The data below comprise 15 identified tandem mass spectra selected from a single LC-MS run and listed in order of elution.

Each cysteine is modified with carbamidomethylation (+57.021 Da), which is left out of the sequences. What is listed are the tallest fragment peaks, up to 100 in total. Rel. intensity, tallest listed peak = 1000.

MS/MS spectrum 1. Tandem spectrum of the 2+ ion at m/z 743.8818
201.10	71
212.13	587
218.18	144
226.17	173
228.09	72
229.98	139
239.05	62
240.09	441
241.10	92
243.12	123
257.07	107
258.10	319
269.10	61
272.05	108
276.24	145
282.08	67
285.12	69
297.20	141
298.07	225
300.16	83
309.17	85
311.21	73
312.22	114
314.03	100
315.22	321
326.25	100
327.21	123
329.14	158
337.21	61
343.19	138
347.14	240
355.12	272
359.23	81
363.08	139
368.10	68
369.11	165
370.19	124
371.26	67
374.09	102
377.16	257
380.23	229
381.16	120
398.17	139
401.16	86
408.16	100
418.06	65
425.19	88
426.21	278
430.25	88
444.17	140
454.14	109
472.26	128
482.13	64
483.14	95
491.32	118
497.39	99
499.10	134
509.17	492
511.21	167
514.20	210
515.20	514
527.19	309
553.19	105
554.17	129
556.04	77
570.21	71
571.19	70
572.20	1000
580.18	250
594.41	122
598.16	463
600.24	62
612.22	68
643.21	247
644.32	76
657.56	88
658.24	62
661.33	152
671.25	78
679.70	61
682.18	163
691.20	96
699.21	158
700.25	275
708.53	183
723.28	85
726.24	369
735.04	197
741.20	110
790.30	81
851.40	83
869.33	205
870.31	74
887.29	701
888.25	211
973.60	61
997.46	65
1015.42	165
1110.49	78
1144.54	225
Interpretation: ATGLEKPEFHTEK (confident, 99%)
Formula: C66H103N17O22 | Bonds covered: 10 of 12 | Stretches of unproven order: T2-G3, E12-K13
Identified fragments: 276.24 is y2, 377.16 is y3, 514.20 is y4, 661.33 is y5, 790.30 is y6, 887.29 is y7, 1015.42 is y8, 1144.54 is y9, 708.53 is y12²⁺, 229.98 is b3, 343.19 is b4, 472.26 is b5, 600.24 is b6, 973.60 is b9, 1110.49 is b10, 258.10 is y2-H2O, 997.46 is y8-H2O, 212.13 is b3-H2O, 454.14 is b5-H2O, 315.22 is a4, 444.17 is a5 or y7²⁺, 735.04 is parent-H2O²⁺, 888.25 is y7 M+1

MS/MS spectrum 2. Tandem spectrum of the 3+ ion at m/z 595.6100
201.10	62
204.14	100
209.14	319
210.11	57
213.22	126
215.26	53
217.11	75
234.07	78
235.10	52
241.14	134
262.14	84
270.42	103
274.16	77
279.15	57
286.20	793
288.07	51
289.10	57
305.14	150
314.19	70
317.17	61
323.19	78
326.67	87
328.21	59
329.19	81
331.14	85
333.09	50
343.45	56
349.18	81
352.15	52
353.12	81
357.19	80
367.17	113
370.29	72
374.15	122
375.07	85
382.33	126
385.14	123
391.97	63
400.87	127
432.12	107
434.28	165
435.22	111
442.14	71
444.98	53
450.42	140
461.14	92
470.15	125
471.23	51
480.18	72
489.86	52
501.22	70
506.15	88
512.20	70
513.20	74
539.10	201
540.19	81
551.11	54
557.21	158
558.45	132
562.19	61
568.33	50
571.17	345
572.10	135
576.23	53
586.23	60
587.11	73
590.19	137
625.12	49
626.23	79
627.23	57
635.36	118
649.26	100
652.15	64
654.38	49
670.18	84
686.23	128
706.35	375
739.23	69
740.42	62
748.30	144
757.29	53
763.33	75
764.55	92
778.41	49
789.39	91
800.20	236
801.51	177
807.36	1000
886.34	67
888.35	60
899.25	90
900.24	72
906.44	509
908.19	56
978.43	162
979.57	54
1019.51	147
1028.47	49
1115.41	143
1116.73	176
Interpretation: HANFSISEVNDHCVR (confident, 99%)
Formula: C74H113N25O25S | Bonds covered: 12 of 14 | Stretches of unproven order: H1-A2, V14-R15
Identified fragments: 274.16 is y2, 434.28 is y3, 571.17 is y4, 286.20 is y4²⁺, 686.23 is y5, 800.20 is y6, 899.25 is y7, 450.42 is y7²⁺, 1028.47 is y8, 1115.41 is y9, 209.14 is b2, 323.19 is b3, 470.15 is b4, 557.21 is b5, 670.18 is b6, 757.29 is b7, 886.34 is b8, 649.26 is y11-H2O²⁺, 305.14 is b3-H2O, 539.10 is b5-H2O, 471.23 is b4 M+1, 572.10 is y4 M+1

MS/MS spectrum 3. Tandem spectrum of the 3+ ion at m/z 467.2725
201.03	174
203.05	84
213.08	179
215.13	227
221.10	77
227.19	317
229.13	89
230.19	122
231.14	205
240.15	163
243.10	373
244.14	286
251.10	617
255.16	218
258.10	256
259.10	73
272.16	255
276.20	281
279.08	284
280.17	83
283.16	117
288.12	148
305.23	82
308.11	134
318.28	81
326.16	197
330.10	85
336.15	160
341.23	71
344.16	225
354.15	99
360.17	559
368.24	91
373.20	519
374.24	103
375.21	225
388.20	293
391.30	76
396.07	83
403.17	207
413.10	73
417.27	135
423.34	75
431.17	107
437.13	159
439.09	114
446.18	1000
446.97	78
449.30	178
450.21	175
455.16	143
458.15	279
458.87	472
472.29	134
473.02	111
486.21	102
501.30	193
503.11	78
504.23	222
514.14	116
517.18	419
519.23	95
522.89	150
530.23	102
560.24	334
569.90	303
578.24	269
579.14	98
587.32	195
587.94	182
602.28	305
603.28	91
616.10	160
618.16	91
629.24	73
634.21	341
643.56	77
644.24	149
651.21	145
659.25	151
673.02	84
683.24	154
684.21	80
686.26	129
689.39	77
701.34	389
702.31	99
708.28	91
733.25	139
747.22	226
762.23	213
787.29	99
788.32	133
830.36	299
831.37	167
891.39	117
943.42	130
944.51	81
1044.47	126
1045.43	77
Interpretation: IIETLEVTKPEK (confident, 99%)
Formula: C63H110N14O21 | Bonds covered: 9 of 11 | Stretches of unproven order: E11-K12
Identified fragments: 276.20 is y2, 373.20 is y3, 501.30 is y4, 251.10 is y4²⁺, 602.28 is y5, 701.34 is y6, 830.36 is y7, 943.42 is y8, 472.29 is y8²⁺, 1044.47 is y9, 522.89 is y9²⁺, 587.32 is y10²⁺, 227.19 is b2, 258.10 is y2-H2O, 341.23 is b6-H2O²⁺, 374.24 is y3 M+1, 603.28 is y5 M+1, 702.31 is y6 M+1, 831.37 is y7 M+1, 944.51 is y8 M+1, 1045.43 is y9 M+1

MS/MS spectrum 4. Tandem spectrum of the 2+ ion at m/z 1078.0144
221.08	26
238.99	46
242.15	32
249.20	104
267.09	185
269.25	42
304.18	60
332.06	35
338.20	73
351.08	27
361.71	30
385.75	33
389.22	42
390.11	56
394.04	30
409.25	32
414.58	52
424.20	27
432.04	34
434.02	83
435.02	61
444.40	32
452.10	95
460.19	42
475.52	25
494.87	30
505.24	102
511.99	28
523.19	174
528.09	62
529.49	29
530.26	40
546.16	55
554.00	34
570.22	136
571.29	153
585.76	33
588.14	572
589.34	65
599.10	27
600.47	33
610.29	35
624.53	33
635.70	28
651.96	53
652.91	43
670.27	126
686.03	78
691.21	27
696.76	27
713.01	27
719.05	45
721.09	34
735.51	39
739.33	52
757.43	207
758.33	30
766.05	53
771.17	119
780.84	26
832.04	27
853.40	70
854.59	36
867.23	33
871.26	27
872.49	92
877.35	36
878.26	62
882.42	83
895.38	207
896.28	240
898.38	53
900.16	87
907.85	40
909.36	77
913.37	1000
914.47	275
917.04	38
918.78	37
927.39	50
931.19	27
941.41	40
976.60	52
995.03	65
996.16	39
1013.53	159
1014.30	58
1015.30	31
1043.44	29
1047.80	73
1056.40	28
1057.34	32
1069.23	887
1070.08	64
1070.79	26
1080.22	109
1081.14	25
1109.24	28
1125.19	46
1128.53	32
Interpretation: EHANAFTELNDPIDQRER (confident, 99%)
Formula: C90H139N29O33 | Bonds covered: 11 of 17 | Stretches of unproven order: E1-H2, L9-D11, P12-D14, E17-R18
Identified fragments: 304.18 is y2, 460.19 is y3, 588.14 is y4, 913.37 is y7, 267.09 is b2, 338.20 is b3, 452.10 is b4, 523.19 is b5, 670.27 is b6, 771.17 is b7, 900.16 is b8, 570.22 is y4-H2O, 571.29 is y4-NH3, 895.38 is y7-H2O, 896.28 is y7-NH3, 249.20 is b2-H2O, 434.02 is b4-H2O, 505.24 is b5-H2O, 882.42 is b8-H2O, 238.99 is a2, 424.20 is a4, 872.49 is a8, 1013.53 is b9 or y17²⁺, 1069.23 is parent-H2O²⁺, 914.47 is y7 M+1

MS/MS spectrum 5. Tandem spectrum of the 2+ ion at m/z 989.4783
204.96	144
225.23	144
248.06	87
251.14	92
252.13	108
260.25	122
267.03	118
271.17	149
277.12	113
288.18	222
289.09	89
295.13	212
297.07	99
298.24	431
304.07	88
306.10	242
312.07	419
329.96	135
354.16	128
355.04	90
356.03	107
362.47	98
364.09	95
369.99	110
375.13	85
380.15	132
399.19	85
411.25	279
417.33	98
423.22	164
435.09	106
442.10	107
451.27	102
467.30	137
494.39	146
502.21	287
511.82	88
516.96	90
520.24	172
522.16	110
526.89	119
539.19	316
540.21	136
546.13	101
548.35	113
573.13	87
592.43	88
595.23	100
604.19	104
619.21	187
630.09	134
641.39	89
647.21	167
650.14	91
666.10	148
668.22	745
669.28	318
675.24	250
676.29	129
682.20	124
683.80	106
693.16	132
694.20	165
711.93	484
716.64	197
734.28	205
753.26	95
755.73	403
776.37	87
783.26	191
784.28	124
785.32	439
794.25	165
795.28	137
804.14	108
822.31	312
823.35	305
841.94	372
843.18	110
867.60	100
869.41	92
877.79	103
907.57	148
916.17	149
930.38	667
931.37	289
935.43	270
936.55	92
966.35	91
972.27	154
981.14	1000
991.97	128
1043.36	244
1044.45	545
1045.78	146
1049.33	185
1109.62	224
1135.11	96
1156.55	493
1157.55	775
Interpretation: FGTYSHELLFDEQVHR (confident, 99%)
Formula: C90H128N24O27 | Bonds covered: 13 of 15 | Stretches of unproven order: F1-G2, H15-R16
Identified fragments: 312.07 is y2, 411.25 is y3, 539.19 is y4, 668.22 is y5, 783.26 is y6, 930.38 is y7, 1043.36 is y8, 1156.55 is y9, 711.93 is y11²⁺, 755.73 is y12²⁺, 204.96 is b2, 306.10 is b3, 693.16 is b6, 822.31 is b7, 935.43 is b8, 295.13 is y2-NH3, 288.18 is b3-H2O, 451.27 is b4-H2O, 675.24 is b6-H2O, 794.25 is a7, 540.21 is y4 M+1, 669.28 is y5 M+1, 676.29 is b6-H2O M+1, 784.28 is y6 M+1, 931.37 is y7 M+1, 936.55 is b8 M+1

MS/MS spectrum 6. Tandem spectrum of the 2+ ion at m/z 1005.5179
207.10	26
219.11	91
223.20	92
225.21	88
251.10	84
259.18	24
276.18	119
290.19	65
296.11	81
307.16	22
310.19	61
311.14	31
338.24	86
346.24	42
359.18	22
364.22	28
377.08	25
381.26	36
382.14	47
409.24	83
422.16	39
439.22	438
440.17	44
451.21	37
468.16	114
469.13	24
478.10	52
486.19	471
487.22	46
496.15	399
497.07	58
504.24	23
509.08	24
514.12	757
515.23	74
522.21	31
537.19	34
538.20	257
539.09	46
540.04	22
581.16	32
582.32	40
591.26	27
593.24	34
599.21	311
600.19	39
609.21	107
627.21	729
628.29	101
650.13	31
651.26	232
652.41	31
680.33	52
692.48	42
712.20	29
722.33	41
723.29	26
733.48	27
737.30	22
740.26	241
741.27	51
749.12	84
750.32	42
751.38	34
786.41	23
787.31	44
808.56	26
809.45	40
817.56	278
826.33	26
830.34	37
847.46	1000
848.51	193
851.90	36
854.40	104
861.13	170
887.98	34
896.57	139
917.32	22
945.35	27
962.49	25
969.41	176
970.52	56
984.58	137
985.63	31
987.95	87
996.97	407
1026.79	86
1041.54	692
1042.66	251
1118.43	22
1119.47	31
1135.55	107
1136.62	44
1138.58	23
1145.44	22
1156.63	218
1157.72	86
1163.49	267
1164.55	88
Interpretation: SMASHILNDGHPVLVYTR (confident, 99%)
Formula: C88H140N26O26S | Bonds covered: 14 of 17 | Stretches of unproven order: S1-M2, P12-V13, T17-R18
Identified fragments: 276.18 is y2, 439.22 is y3, 538.20 is y4, 651.26 is y5, 847.46 is y7, 984.58 is y8, 1041.54 is y9, 1156.63 is y10, 749.12 is y13²⁺, 817.56 is y14²⁺, 861.13 is y15²⁺, 896.57 is y16²⁺, 219.11 is b2, 290.19 is b3, 377.08 is b4, 514.12 is b5, 627.21 is b6, 740.26 is b7, 854.40 is b8, 969.41 is b9, 1163.49 is b11, 259.18 is y2-NH3, 422.16 is y3-NH3, 733.48 is y6-NH3, 1138.58 is y10-H2O, 359.18 is b4-H2O, 496.15 is b5-H2O, 609.21 is b6-H2O, 722.33 is b7-H2O, 1145.44 is b11-H2O, 486.19 is a5, 599.21 is a6, 826.33 is a8, 440.17 is y3 M+1, 497.07 is b5-H2O M+1, 515.23 is b5 M+1, 539.09 is y4 M+1, 628.29 is b6 M+1, 652.41 is y5 M+1, 741.27 is b7 M+1, 848.51 is y7 M+1, 970.52 is b9 M+1, 985.63 is y8 M+1, 1042.66 is y9 M+1, 1157.72 is y10 M+1, 1164.55 is b11 M+1

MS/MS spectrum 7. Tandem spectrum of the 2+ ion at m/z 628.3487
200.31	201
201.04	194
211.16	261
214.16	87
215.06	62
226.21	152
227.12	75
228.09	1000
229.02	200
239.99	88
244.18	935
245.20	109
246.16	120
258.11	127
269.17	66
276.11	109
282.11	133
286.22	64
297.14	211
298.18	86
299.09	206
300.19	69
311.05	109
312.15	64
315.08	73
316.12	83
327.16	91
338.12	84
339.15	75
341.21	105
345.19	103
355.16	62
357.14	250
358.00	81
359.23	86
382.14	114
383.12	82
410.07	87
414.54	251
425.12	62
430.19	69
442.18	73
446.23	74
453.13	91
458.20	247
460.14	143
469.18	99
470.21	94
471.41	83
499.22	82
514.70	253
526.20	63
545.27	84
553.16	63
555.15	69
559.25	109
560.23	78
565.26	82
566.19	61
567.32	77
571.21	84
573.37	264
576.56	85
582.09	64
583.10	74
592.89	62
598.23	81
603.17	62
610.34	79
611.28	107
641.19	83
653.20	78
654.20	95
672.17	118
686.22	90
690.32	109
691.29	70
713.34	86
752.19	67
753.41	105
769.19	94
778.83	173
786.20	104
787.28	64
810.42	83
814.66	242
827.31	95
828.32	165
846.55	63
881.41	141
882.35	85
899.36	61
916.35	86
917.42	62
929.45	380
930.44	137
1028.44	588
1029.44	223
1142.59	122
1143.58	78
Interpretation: INVDTDQIIPK (confident, 99%)
Formula: C55H94N14O19 | Bonds covered: 9 of 10 | Stretches of unproven order: P10-K11
Identified fragments: 244.18 is y2, 357.14 is y3, 598.23 is y5, 713.34 is y6, 929.45 is y8, 1028.44 is y9, 514.70 is y9²⁺, 1142.59 is y10, 228.09 is b2, 327.16 is b3, 442.18 is b4, 786.20 is b7, 899.36 is b8, 226.21 is y2-H2O, 211.16 is b2-NH3, 425.12 is b4-NH3, 526.20 is b5-NH3, 641.19 is b6-NH3, 881.41 is b8-H2O, 299.09 is a3, 358.00 is y3 M+1, 787.28 is b7 M+1, 930.44 is y8 M+1, 1029.44 is y9 M+1, 1143.58 is y10 M+1

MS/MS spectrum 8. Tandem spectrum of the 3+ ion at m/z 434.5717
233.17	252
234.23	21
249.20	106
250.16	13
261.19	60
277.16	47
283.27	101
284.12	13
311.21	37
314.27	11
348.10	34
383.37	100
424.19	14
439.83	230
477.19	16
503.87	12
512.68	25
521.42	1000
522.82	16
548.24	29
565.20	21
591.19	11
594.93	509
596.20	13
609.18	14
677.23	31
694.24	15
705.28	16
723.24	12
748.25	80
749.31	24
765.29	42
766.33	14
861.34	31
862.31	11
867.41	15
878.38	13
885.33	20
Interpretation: LFYLAEAYRR (confident, 99%)
Formula: C62H92N16O15 | Bonds covered: 5 of 9 | Stretches of unproven order: A5-E6, A7-R10
Identified fragments: 565.20 is y4, 283.27 is y4²⁺, 765.29 is y6, 383.37 is y6²⁺, 439.83 is y7²⁺, 521.42 is y8²⁺, 594.93 is y9²⁺, 261.19 is b2, 548.24 is y4-NH3, 677.23 is y5-NH3, 748.25 is y6-NH3, 861.34 is y7-NH3, 233.17 is a2, 749.31 is y6-NH3 M+1, 766.33 is y6 M+1, 862.31 is y7-NH3 M+1

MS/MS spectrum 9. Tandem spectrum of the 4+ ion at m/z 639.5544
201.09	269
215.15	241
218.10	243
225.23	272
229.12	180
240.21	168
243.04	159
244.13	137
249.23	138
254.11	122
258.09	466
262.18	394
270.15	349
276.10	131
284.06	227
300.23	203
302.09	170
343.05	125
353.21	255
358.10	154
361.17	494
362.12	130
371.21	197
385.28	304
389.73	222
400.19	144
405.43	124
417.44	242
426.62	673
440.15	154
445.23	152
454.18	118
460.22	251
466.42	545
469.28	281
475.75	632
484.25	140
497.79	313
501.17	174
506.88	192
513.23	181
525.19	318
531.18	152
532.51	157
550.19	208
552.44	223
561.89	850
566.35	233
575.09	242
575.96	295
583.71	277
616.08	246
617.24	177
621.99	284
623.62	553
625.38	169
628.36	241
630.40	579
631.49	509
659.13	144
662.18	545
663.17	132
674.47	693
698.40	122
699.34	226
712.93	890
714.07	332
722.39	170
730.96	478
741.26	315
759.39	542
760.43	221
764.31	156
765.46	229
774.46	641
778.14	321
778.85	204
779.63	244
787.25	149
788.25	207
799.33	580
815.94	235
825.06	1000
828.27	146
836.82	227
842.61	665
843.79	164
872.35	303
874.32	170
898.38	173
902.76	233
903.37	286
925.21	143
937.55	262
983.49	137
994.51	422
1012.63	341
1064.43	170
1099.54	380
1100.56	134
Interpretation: RDNDDATHSHQFMQIEGLVVDK (confident, 99%)
Formula: C107H167N33O38S | Bonds covered: 13 of 21 | Stretches of unproven order: R1-D4, D5-T7, H10-Q11, G17-L18, D21-K22
Identified fragments: 262.18 is y2, 361.17 is y3, 460.22 is y4, 630.40 is y6, 759.39 is y7, 815.94 is y14²⁺, 501.17 is b4, 788.25 is b7, 506.88 is b9²⁺, 426.62 is b11³⁺, 712.93 is b12²⁺, 475.75 is b12³⁺, 778.14 is b13²⁺, 842.61 is b14²⁺, 254.11 is b2-H2O, 362.12 is y3 M+1, 760.43 is y7 M+1

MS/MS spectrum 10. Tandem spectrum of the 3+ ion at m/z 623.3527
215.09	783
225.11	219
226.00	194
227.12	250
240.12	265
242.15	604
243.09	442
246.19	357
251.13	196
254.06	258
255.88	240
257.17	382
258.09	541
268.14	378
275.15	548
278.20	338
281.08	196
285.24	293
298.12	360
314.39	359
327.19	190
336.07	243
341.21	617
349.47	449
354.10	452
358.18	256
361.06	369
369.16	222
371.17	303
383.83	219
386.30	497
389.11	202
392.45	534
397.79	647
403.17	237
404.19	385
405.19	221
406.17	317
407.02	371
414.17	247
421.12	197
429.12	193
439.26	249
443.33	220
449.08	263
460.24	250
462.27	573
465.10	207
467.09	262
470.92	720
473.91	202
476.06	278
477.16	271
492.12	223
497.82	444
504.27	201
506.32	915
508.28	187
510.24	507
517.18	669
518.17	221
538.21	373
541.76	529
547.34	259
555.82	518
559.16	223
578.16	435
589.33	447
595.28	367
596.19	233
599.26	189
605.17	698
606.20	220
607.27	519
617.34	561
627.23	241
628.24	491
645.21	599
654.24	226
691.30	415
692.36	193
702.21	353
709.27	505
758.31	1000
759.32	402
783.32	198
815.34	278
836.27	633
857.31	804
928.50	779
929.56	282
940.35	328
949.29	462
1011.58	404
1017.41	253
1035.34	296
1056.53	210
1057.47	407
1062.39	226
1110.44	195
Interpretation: KRPGVCLEAVLQLEQK (confident, 99%)
Formula: C81H142N24O24S | Bonds covered: 11 of 15 | Stretches of unproven order: K1-R2, P3-G4, C6-L7, Q15-K16
Identified fragments: 275.15 is y2, 404.19 is y3, 517.18 is y4, 645.21 is y5, 758.31 is y6, 857.31 is y7, 429.12 is y7²⁺, 928.50 is y8, 465.10 is y8²⁺, 1057.47 is y9, 285.24 is b2, 439.26 is b4, 538.21 is b5, 406.17 is b7²⁺, 940.35 is b8, 470.92 is b8²⁺, 1011.58 is b9, 506.32 is b9²⁺, 1110.44 is b10, 555.82 is b10²⁺, 627.23 is y5-H2O, 421.12 is b4-H2O, 354.10 is a3, 783.32 is a7 or y14-H2O²⁺, 617.34 is parent-H2O³⁺, 518.17 is y4 M+1, 759.32 is y6 M+1, 929.56 is y8 M+1

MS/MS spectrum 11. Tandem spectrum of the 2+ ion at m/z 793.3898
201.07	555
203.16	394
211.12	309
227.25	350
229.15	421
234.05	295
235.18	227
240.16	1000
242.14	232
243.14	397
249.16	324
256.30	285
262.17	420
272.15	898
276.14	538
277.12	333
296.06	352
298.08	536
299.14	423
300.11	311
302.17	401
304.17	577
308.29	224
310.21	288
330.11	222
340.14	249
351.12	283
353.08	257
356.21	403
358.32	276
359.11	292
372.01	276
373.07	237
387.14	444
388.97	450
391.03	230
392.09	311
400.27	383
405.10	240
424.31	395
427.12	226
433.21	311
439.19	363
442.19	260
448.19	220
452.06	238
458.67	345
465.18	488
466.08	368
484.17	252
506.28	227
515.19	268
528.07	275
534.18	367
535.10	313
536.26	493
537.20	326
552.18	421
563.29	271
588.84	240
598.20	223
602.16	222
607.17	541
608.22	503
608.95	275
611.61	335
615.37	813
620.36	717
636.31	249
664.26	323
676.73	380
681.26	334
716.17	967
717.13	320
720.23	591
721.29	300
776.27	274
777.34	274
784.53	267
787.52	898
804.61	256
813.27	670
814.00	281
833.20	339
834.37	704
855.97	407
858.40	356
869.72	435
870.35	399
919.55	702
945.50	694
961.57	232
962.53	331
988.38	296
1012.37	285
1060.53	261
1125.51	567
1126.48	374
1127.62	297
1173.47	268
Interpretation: AETCYQLLAANGFK (probable, 90%)
Formula: C70H108N18O22S | Bonds covered: 7 of 13 | Stretches of unproven order: A1-E2, C4-Y5, Q6-L7, L8-A9, G12-K14
Identified fragments: 351.12 is y3, 465.18 is y4, 536.26 is y5, 720.23 is y7, 961.57 is y9, 201.07 is b2, 302.17 is b3, 276.14 is y2-H2O, 448.19 is y4-NH3, 607.17 is y6 or b5-H2O, 784.53 is parent-H2O²⁺, 721.29 is y7 M+1

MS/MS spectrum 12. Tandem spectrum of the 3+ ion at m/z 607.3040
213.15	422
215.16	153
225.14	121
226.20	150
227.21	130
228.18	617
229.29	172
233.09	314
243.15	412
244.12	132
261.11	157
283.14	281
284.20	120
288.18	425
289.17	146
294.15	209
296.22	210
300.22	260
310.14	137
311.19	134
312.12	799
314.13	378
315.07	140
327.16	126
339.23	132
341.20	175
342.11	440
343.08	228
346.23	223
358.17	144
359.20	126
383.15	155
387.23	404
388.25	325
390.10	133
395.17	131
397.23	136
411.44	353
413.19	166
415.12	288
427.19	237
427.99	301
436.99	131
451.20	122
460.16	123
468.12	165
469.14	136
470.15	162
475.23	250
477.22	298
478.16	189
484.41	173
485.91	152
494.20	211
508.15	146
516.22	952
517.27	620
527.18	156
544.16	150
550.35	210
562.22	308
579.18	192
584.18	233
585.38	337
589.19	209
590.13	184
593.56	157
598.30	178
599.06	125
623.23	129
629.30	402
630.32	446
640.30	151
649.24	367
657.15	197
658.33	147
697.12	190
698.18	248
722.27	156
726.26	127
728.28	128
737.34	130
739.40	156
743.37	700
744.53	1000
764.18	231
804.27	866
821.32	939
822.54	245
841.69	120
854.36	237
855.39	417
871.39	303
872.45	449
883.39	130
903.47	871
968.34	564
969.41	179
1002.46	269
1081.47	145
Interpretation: GNQIVGAVLFGDSSEGNR (confident, 99%)
Formula: C76H122N24O28 | Bonds covered: 11 of 17 | Stretches of unproven order: G1-Q3, V5-A7, G16-R18
Identified fragments: 346.23 is y3, 475.23 is y4, 562.22 is y5, 649.24 is y6, 764.18 is y7, 821.32 is y8, 968.34 is y9, 1081.47 is y10, 300.22 is b3, 413.19 is b4, 640.30 is b7, 739.40 is b8, 630.32 is b13²⁺, 395.17 is b4-H2O, 494.20 is b5-H2O, 623.23 is b7-NH3, 969.41 is y9 M+1

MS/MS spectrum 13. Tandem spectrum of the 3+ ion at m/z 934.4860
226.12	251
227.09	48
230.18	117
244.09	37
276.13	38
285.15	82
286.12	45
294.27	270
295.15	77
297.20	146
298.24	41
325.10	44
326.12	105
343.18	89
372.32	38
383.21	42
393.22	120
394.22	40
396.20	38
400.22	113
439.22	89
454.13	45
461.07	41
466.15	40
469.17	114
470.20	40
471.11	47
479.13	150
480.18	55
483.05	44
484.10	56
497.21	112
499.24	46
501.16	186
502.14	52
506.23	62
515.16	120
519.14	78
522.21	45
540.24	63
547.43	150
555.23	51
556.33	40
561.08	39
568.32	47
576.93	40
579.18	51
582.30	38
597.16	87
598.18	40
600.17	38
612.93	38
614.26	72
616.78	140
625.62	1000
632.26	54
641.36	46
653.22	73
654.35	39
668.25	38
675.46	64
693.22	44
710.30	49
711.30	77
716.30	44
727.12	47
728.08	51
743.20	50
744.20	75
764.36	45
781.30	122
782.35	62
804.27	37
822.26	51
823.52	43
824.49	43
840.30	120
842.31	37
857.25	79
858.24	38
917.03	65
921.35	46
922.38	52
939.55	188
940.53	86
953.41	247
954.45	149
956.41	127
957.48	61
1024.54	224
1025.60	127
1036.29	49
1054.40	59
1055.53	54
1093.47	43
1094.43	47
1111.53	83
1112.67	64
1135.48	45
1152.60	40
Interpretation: TAGPSTPVEITGLNDVPQAGDQFLVFK (confident, 99%)
Formula: C126H197N31O41 | Bonds covered: 12 of 26 | Stretches of unproven order: T1-G3, P4-T6, P7-V8, I10-T11, L13-V16, A19-D21, Q22-F23, V25-K27
Identified fragments: 393.22 is y3, 506.23 is y4, 781.30 is y6, 1024.54 is y9, 1152.60 is y10, 625.62 is y11²⁺, 230.18 is b3, 515.16 is b6, 711.30 is b8, 840.30 is b9, 1054.40 is b11, 1111.53 is b12, 276.13 is y2-H2O, 764.36 is y6-NH3, 497.21 is b6-H2O, 1093.47 is b12-H2O, 953.41 is y8 or b10, 394.22 is y3 M+1, 782.35 is y6 M+1, 1025.60 is y9 M+1, 1112.67 is b12 M+1

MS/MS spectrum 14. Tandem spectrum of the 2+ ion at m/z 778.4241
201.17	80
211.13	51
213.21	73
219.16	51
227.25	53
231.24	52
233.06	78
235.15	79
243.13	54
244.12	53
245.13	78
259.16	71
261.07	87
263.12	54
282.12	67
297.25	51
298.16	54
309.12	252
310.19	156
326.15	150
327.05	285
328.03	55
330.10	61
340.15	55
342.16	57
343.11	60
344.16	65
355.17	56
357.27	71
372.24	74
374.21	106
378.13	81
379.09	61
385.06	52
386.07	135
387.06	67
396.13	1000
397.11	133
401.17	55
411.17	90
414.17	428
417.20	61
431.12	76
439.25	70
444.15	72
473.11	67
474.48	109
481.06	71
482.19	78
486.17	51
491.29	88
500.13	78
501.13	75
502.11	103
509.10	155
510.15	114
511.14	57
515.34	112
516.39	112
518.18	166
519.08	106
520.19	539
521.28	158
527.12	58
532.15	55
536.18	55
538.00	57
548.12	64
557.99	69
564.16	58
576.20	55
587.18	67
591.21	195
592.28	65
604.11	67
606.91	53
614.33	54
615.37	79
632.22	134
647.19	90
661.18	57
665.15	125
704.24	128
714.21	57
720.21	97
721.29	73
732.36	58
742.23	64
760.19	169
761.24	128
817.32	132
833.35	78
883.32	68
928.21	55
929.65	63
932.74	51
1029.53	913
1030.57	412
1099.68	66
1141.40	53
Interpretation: (pyro)-QSQSLPDLLAPIYK (confident, 99%)
Formula: C72H114N16O22 | Bonds covered: 7 of 13 | Stretches of unproven order: Q1-Q3, P6-D7, P11-K14
Identified fragments: 520.19 is y4, 591.21 is y5, 704.24 is y6, 817.32 is y7, 1029.53 is y9, 515.34 is y9²⁺, 327.05 is b3, 414.17 is b4, 527.12 is b5, 502.11 is y4-H2O, 309.12 is b3-H2O, 396.13 is b4-H2O, 509.10 is b5-H2O, 386.07 is a4, 521.28 is y4 M+1, 592.28 is y5 M+1, 1030.57 is y9 M+1

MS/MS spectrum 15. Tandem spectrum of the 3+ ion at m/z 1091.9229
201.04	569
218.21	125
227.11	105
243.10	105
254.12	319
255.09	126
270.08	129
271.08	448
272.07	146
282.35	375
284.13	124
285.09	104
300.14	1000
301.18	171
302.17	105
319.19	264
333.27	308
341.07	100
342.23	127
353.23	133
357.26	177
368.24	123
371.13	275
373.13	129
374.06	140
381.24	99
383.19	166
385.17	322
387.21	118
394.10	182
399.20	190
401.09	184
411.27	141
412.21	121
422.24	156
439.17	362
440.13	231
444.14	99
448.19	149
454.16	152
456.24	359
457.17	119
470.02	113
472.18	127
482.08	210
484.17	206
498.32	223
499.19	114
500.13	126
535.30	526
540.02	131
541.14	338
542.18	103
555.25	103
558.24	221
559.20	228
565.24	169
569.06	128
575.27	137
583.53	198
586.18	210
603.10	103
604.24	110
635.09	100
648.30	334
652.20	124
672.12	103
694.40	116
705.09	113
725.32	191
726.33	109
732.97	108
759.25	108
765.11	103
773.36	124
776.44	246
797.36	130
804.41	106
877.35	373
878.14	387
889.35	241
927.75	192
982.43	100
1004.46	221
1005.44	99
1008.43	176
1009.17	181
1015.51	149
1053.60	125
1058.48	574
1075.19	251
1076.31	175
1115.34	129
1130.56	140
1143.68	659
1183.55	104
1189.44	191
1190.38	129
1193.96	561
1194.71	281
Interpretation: EAVVTTSSLTGIVYVPEHFIDEIRNEVKK (probable, 90%)
Formula: C147H237N37O47 | Bonds covered: 11 of 28 | Stretches of unproven order: E1-A2, T6-L9, T10-I12, Y14-V15, P16-I20, E22-I23, R24-K29
Identified fragments: 773.36 is y6, 1015.51 is y8, 1130.56 is y9, 877.35 is y14²⁺, 1008.43 is y16²⁺, 1058.48 is y17²⁺, 1193.96 is y20²⁺, 201.04 is b2, 300.14 is b3, 399.20 is b4, 500.13 is b5, 381.24 is b4-H2O

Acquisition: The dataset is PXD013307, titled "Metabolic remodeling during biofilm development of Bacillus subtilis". In terms of species, the sample is from Bacillus subtilis subsp. subtilis NCIB 3610 = ATCC 6051 = DSM 10. Time-resolved study of metabolic remodeling during pellicle biofilm development in Bacillus subtilis, combining metabolomics, transcriptomics and proteomics. Biofilm cells were sampled at time points from 8 to 32 hours of growth; these runs are proteomic analyses of late biofilm time points. Cell pellets lysed in 6 M guanidine HCl with heating, methanol precipitation, reduction/alkylation (TCEP/CAA) in urea, overnight trypsin digestion, Strata-X desalting; peptides analysed by nanoLC-MS/MS on Orbitrap instruments. Recorded for this sample: strain: NCIB 3610; material: pellicle biofilm cells; time: 32 h. The proteins had been digested by trypsin. Frag. method: HCD. Expect fragment mass errors of up to 0.5 m/z.